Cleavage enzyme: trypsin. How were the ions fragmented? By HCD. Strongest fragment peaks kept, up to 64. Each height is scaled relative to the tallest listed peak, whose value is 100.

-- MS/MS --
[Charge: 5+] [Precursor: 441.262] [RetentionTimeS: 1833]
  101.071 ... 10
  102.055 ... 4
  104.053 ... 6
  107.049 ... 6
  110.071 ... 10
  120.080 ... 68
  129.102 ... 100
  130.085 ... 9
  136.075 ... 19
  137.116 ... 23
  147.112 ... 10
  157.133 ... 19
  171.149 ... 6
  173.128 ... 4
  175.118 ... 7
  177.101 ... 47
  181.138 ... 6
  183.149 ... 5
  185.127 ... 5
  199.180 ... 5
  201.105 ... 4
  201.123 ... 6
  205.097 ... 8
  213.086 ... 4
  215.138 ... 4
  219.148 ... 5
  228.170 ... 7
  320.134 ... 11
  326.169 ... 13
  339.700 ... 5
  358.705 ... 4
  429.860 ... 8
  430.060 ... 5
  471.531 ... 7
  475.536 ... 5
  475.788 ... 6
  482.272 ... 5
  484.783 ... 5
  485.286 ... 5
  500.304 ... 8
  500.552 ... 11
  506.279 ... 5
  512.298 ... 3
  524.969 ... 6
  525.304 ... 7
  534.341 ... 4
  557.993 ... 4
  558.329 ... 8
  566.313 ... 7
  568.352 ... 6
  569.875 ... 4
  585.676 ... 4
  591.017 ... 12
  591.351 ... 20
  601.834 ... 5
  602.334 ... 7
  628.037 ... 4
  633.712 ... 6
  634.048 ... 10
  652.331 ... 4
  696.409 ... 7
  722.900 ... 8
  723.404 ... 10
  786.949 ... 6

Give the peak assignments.
y1: 147.112
y7^2: 484.783
y8^2: 566.313
y9^2: 601.834
y11^2: 722.900
y11^3: 482.272
y12^2: 786.949
y12^3: 524.969
y13^3: 557.993
y14^3: 591.017
y15^3: 633.712
y17^5: 429.860
b2: 205.097
y1-H2O: 129.102
y1-NH3: 130.085
y2-H2O: 228.170
a2: 177.101
imm(Q): 101.071
imm(F): 120.080
imm(Y): 136.075
y17^5 M+1: 430.060
y7^2 M+1: 485.286
y12^3 M+1: 525.304
y13^3 M+1: 558.329
y14^3 M+1: 591.351
y9^2 M+1: 602.334
y15^3 M+1: 634.048
y11^2 M+1: 723.404

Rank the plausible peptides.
{"GFVKVVKNKAYFKRYQVK": "very strong"}